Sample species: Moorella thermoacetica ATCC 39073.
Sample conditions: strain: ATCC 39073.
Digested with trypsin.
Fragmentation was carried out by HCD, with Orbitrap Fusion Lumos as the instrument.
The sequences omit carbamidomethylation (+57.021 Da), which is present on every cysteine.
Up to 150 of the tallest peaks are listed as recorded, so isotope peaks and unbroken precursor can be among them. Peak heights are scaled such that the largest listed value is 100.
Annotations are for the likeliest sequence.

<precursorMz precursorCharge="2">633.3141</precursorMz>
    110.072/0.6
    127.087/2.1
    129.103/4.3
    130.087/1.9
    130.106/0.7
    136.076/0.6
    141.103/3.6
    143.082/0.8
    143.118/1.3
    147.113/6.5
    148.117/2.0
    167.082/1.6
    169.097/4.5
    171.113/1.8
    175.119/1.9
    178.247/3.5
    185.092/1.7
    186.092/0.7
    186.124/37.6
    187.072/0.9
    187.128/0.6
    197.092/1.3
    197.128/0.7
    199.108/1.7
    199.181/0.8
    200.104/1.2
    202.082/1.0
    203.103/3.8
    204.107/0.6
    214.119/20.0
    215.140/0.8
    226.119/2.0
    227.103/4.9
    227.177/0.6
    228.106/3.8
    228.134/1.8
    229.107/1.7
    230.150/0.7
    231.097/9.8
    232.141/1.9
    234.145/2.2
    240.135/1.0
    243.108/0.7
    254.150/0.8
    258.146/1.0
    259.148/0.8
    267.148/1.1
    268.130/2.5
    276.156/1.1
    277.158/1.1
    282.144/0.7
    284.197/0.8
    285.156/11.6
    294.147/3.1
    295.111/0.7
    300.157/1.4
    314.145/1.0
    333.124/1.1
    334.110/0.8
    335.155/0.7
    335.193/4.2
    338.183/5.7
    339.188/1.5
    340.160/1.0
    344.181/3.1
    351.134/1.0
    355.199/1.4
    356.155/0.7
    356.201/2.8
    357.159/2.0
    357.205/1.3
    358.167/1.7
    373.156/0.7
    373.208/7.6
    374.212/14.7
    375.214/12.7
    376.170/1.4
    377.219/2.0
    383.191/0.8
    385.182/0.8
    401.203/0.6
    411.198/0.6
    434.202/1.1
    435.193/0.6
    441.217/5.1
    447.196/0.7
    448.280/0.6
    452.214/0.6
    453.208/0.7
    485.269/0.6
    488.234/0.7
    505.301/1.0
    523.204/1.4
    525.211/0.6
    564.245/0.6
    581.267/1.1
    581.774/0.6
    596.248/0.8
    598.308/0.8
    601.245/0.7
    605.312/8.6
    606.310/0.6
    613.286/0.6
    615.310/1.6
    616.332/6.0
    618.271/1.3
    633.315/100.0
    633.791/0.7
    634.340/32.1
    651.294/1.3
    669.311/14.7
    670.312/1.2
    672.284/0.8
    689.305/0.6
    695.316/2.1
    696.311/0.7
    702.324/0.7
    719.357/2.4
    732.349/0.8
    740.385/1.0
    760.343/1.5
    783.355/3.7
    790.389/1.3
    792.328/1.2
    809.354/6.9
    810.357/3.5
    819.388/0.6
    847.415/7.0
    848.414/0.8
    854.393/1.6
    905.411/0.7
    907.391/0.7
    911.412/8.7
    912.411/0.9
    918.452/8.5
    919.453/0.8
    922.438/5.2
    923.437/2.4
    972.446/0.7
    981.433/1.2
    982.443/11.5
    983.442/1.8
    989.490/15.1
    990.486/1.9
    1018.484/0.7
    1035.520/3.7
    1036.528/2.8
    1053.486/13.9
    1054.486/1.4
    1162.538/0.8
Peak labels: 175.119 (y1 +R); 338.183 (y2 +Y); 453.208 (y3 +D); 581.267 (y4 +Q); 695.316 (y5 +N); 809.354 (y6 +N); 922.438 (y7 +L); 1035.520 (y8 +L); 231.097 (b2 +TE); 344.181 (b3 +L); 435.193 (y3-18); 564.245 (y4-17); 792.328 (y6-17); 905.411 (y7-17); 1018.484 (y8-17); 911.412 (b8-17); 203.103 (a2); 136.076 (immonium Y); 204.107 (a2 iso1); 339.188 (y2 iso1); 810.357 (y6 iso1); 912.411 (b8-17 iso1); 923.437 (y7 iso1); 1036.528 (y8 iso1)
Interpretation: TELLNNQDYR
Confidence: strong, 90%
Modified residues: none
Molecular formula: C53H84N16O20
Error: +7.0 ppm
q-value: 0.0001
Precursor neutral mass: 1264.614 Da
Residues whose order the peaks leave open: T1-E2